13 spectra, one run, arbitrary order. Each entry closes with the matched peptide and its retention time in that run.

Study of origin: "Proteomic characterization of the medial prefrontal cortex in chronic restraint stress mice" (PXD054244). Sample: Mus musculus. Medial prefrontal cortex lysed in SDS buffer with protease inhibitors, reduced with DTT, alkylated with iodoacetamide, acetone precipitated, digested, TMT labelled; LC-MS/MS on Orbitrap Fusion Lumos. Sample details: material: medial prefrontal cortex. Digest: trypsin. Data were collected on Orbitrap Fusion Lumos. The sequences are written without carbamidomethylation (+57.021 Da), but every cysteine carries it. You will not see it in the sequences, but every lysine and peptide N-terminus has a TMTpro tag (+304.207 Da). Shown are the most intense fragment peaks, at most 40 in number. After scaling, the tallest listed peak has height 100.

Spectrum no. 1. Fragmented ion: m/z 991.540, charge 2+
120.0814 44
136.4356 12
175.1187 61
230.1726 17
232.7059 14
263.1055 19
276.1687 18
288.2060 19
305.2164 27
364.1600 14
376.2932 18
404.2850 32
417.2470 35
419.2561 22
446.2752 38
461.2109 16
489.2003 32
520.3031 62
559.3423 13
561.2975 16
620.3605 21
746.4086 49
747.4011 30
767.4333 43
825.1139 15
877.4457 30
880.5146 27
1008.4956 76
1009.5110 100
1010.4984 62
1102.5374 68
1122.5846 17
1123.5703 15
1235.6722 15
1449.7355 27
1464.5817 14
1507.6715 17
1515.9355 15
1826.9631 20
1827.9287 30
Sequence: VESFLPQPFTDEIR
ID confidence: confident, 99%
Ion assignments: 175.1187 is y1, 288.2060 is y2, 417.2470 is y3, 877.4457 is y7, 1102.5374 is y9, 1449.7355 is y12, 404.2850 is b1, 620.3605 is b3, 767.4333 is b4, 880.5146 is b5, 376.2932 is a1, 120.0814 is imm(F), 305.2164 is cleaved tag
Probably co-isolated: NTPEFDILVIGGGATGCGCALDAVTR/3 at m/z 990.17, with 276.1687 is y2, 446.2752 is y4, 561.2975 is y5, 746.4086 is b4, 1008.4956 is b6
Eluted at 55.5 min

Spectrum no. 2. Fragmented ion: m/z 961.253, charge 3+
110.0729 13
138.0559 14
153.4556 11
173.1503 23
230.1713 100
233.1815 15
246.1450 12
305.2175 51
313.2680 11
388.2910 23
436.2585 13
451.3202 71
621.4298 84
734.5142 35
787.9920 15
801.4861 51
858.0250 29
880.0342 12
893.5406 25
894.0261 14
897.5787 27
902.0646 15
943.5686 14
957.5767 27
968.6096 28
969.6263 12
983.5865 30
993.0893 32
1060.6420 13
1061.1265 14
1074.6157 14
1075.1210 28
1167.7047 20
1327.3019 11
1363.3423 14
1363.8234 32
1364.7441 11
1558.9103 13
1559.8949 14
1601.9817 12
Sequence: MKDKGEIAQAYIGLK
ID confidence: confident, 99%
Ion assignments: 451.3202 is y1, 621.4298 is y3, 734.5142 is y4, 897.5787 is y5, 968.6096 is y6, 1167.7047 is y8, 436.2585 is b1, 983.5865 is b3, 1601.9817 is b6, 801.4861 is b6^2, 858.0250 is b7^2, 893.5406 is b8^2, 957.5767 is b9^2, 993.0893 is b10^2, 1074.6157 is b11^2, 305.2175 is cleaved tag, 1075.1210 is b11^2 M+1
Eluted at 40.5 min

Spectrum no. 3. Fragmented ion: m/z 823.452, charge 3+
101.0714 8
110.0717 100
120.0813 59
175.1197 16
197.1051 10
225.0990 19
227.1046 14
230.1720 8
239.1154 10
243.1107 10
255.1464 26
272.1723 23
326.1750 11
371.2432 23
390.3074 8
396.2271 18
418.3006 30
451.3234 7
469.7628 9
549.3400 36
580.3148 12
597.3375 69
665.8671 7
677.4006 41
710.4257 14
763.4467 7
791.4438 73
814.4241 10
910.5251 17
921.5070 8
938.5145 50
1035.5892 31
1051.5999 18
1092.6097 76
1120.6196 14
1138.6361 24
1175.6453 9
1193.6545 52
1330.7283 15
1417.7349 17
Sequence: LMQNFLSHTGPDLIPEVPR
ID confidence: confident, 99%
Ion assignments: 175.1197 is y1, 272.1723 is y2, 371.2432 is y3, 597.3375 is y5, 710.4257 is y6, 469.7628 is y8^2, 1035.5892 is y9, 1092.6097 is y10, 1193.6545 is y11, 1330.7283 is y12, 665.8671 is y12^2, 1417.7349 is y13, 418.3006 is b1, 549.3400 is b2, 677.4006 is b3, 791.4438 is b4, 938.5145 is b5, 1051.5999 is b6, 1138.6361 is b7, 255.1464 is y2-NH3, 580.3148 is y5-NH3, 921.5070 is y8-NH3, 1175.6453 is y11-H2O, 1120.6196 is b7-H2O, 814.4241 is b12-H2O^2, 390.3074 is a1, 763.4467 is a4, 197.1051 is int SH-CO, 225.0990 is int SH, 227.1046 is int PE, 239.1154 is int HT, 243.1107 is int QN, 326.1750 is int PDL, 101.0714 is imm(Q), 110.0717 is imm(H), 120.0813 is imm(F)
Eluted at 54.2 min

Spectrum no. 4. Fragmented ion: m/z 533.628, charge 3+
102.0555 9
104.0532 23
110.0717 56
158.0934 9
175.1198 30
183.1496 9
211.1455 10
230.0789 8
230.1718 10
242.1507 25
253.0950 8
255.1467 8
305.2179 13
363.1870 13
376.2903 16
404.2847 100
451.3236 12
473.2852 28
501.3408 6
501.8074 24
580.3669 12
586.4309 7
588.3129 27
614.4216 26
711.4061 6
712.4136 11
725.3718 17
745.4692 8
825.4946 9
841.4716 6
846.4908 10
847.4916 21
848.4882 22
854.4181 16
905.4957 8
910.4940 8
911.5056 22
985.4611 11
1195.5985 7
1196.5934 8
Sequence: VPLMEHDNIAR
ID confidence: confident, 99%
Ion assignments: 175.1198 is y1, 473.2852 is y4, 588.3129 is y5, 725.3718 is y6, 363.1870 is y6^2, 854.4181 is y7, 985.4611 is y8, 1195.5985 is y10, 404.2847 is b1, 501.3408 is b2, 614.4216 is b3, 745.4692 is b4, 158.0934 is y1-NH3, 376.2903 is a1, 586.4309 is a3, 183.1496 is int PL-CO, 211.1455 is int PL, 230.0789 is int DN, 253.0950 is int HD, 102.0555 is imm(E), 104.0532 is imm(M), 110.0717 is imm(H), 305.2179 is cleaved tag, 1196.5934 is y10 M+1
Eluted at 31.7 min

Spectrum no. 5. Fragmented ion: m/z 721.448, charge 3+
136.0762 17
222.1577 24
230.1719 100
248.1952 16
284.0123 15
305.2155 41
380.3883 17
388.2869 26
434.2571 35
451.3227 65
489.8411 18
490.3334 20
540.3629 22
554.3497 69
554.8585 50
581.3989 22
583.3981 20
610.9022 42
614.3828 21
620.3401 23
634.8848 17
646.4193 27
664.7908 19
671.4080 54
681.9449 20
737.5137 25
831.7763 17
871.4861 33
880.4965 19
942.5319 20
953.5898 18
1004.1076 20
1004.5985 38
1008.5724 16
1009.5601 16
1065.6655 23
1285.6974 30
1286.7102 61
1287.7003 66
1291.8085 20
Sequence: KLQELAAEGYK
ID confidence: probable, 90%
Ion assignments: 451.3227 is y1, 614.3828 is y2, 671.4080 is y3, 871.4861 is y5, 942.5319 is y6, 737.5137 is b1, 489.8411 is b3^2, 554.3497 is b4^2, 610.9022 is b5^2, 1291.8085 is b6, 646.4193 is b6^2, 681.9449 is b7^2, 136.0762 is imm(Y), 305.2155 is cleaved tag
Eluted at 38.1 min

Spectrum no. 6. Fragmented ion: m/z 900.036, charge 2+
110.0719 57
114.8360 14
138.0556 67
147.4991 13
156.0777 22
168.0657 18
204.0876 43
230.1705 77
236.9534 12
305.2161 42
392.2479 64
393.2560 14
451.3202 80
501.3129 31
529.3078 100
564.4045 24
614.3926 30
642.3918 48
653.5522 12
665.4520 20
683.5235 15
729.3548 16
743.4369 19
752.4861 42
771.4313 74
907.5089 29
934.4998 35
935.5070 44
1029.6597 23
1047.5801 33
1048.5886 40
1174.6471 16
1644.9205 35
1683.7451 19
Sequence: SHLEYLSTLK
ID confidence: confident, 99%
Ion assignments: 451.3202 is y1, 564.4045 is y2, 665.4520 is y3, 752.4861 is y4, 392.2479 is b1, 529.3078 is b2, 642.3918 is b3, 771.4313 is b4, 934.4998 is b5, 1047.5801 is b6, 501.3129 is a2, 614.3926 is a3, 743.4369 is a4, 110.0719 is imm(H), 305.2161 is cleaved tag, 1048.5886 is b6 M+1
Eluted at 36.7 min

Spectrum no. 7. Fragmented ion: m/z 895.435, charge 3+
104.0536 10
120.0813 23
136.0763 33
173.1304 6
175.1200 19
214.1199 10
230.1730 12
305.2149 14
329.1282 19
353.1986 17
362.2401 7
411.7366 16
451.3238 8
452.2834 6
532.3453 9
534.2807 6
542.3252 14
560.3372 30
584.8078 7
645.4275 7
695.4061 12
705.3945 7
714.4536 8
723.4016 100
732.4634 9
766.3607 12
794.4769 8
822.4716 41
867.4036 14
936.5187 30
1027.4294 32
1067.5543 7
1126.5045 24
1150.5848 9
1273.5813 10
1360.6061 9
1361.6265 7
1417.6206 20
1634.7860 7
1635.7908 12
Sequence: GPTYVNMTVGSFVCTSCSGSLR
ID confidence: confident, 99%
Ion assignments: 175.1200 is y1, 766.3607 is y7, 867.4036 is y8, 1027.4294 is y9, 1126.5045 is y10, 1273.5813 is y11, 1360.6061 is y12, 1417.6206 is y13, 362.2401 is b1, 560.3372 is b3, 723.4016 is b4, 822.4716 is b5, 936.5187 is b6, 1067.5543 is b7, 542.3252 is b3-H2O, 705.3945 is b4-H2O, 1150.5848 is b8-H2O, 532.3453 is a3, 695.4061 is a4, 794.4769 is a5, 214.1199 is int VN, 104.0536 is imm(M), 120.0813 is imm(F), 136.0763 is imm(Y), 305.2149 is cleaved tag
Eluted at 48.1 min

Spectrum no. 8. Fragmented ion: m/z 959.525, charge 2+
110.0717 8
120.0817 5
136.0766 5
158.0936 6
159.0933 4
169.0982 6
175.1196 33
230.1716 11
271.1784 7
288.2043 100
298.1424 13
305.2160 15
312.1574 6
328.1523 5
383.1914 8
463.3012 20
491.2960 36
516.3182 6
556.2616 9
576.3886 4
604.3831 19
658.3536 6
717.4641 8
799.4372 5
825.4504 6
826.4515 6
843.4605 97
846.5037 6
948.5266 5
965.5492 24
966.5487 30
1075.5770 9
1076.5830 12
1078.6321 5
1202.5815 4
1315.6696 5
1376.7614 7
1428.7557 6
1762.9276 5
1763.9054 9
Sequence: WILENDPTELDLR
ID confidence: probable, 90%
Ion assignments: 175.1196 is y1, 288.2043 is y2, 516.3182 is y4, 843.4605 is y7, 491.2960 is b1, 604.3831 is b2, 717.4641 is b3, 846.5037 is b4, 1075.5770 is b6, 158.0936 is y1-NH3, 271.1784 is y2-NH3, 825.4504 is y7-H2O, 463.3012 is a1, 576.3886 is a2, 328.1523 is int PTE, 556.2616 is int PTELD, 159.0933 is imm(W), 305.2160 is cleaved tag, 1076.5830 is b6 M+1
Eluted at 52.8 min

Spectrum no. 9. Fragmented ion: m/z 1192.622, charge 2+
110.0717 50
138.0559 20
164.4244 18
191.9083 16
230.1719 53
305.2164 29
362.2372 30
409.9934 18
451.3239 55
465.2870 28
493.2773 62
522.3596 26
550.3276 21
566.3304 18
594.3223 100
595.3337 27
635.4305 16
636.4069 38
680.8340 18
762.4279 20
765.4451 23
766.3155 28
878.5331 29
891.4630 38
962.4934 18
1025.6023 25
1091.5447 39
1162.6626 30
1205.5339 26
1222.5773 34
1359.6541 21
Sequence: GMTPAEAEMHFLENAK
ID confidence: confident, 99%
Ion assignments: 451.3239 is y1, 522.3596 is y2, 636.4069 is y3, 765.4451 is y4, 878.5331 is y5, 1025.6023 is y6, 1162.6626 is y7, 362.2372 is b1, 493.2773 is b2, 594.3223 is b3, 762.4279 is b5, 891.4630 is b6, 962.4934 is b7, 1091.5447 is b8, 1222.5773 is b9, 1359.6541 is b10, 465.2870 is a2, 566.3304 is a3, 110.0717 is imm(H), 305.2164 is cleaved tag
Eluted at 46.4 min

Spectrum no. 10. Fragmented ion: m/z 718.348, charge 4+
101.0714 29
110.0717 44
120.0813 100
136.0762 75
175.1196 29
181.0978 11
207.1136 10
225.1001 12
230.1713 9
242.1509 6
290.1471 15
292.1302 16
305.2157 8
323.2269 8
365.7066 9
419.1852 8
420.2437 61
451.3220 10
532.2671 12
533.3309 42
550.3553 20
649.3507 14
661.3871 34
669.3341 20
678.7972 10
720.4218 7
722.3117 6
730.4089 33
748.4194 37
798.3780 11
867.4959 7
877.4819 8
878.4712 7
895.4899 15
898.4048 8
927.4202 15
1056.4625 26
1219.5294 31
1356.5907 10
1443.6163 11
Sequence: DLQSFYQLQSHYEEEHLEDR
ID confidence: confident, 99%
Ion assignments: 175.1196 is y1, 290.1471 is y2, 669.3341 is y5, 798.3780 is y6, 927.4202 is y7, 1056.4625 is y8, 1219.5294 is y9, 1356.5907 is y10, 678.7972 is y10^2, 1443.6163 is y11, 722.3117 is y11^2, 420.2437 is b1, 533.3309 is b2, 661.3871 is b3, 748.4194 is b4, 895.4899 is b5, 898.4048 is y14-NH3^2, 730.4089 is b4-H2O, 877.4819 is b5-H2O, 720.4218 is a4, 867.4959 is a5, 225.1001 is int SH, 242.1509 is int LQ, 292.1302 is int YQ, 101.0714 is imm(Q), 110.0717 is imm(H), 120.0813 is imm(F), 136.0762 is imm(Y), 305.2157 is cleaved tag
Eluted at 42.0 min

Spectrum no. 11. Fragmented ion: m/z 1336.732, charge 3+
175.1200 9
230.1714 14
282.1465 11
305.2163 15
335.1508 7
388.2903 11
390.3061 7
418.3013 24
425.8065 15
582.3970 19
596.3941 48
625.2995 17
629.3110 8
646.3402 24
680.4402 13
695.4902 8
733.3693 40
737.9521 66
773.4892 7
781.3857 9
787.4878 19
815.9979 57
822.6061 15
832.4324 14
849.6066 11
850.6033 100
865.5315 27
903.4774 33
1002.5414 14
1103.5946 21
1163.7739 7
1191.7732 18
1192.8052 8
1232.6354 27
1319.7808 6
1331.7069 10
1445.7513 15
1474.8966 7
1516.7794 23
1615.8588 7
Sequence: LKPPFPADVGVFGCPTTVANVETVAVSPTICR
ID confidence: confident, 99%
Ion assignments: 175.1200 is y1, 335.1508 is y2, 646.3402 is y5, 733.3693 is y6, 832.4324 is y7, 903.4774 is y8, 1002.5414 is y9, 1103.5946 is y10, 1232.6354 is y11, 1331.7069 is y12, 1445.7513 is y13, 1516.7794 is y14, 1615.8588 is y15, 418.3013 is b1, 850.6033 is b2, 425.8065 is b2^2, 1191.7732 is b5, 596.3941 is b5^2, 680.4402 is b7^2, 1474.8966 is b8, 737.9521 is b8^2, 787.4878 is b9^2, 815.9979 is b10^2, 865.5315 is b11^2, 629.3110 is y5-NH3, 390.3061 is a1, 822.6061 is a2, 625.2995 is int PPFPAD, 305.2163 is cleaved tag
Eluted at 53.0 min

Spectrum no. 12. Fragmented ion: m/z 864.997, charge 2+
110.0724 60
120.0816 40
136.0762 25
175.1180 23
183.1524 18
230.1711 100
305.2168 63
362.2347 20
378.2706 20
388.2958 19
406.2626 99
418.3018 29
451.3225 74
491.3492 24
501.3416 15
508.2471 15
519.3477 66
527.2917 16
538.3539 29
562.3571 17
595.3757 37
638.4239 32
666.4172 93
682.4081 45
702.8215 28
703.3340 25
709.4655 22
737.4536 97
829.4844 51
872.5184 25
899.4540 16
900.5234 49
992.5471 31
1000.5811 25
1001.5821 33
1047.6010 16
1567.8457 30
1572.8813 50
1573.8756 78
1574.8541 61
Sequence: TIFAYFSGSK
ID confidence: confident, 99%
Ion assignments: 451.3225 is y1, 538.3539 is y2, 595.3757 is y3, 682.4081 is y4, 829.4844 is y5, 992.5471 is y6, 406.2626 is b1, 519.3477 is b2, 666.4172 is b3, 737.4536 is b4, 900.5234 is b5, 501.3416 is b2-H2O, 378.2706 is a1, 491.3492 is a2, 638.4239 is a3, 872.5184 is a5, 120.0816 is imm(F), 136.0762 is imm(Y), 305.2168 is cleaved tag
Eluted at 53.2 min

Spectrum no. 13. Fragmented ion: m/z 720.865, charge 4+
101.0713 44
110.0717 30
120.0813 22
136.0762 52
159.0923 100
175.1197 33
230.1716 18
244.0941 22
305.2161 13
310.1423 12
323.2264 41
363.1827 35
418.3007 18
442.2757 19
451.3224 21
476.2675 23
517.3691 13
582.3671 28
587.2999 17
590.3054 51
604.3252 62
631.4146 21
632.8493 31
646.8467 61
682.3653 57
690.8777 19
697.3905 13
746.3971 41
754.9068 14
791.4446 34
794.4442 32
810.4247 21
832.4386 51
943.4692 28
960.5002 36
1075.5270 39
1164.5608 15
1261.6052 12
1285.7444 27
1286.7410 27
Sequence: YTEHSTVGLAQQWDQLDQLGMR
ID confidence: confident, 99%
Ion assignments: 175.1197 is y1, 363.1827 is y3, 476.2675 is y4, 604.3252 is y5, 832.4386 is y7, 960.5002 is y8, 1075.5270 is y9, 1261.6052 is y10, 590.3054 is b8^2, 646.8467 is b9^2, 682.3653 is b10^2, 746.3971 is b11^2, 810.4247 is b12^2, 587.2999 is y5-NH3, 943.4692 is y8-NH3, 244.0941 is int DQ, 101.0713 is imm(Q), 110.0717 is imm(H), 136.0762 is imm(Y), 159.0923 is imm(W), 305.2161 is cleaved tag
Eluted at 42.4 min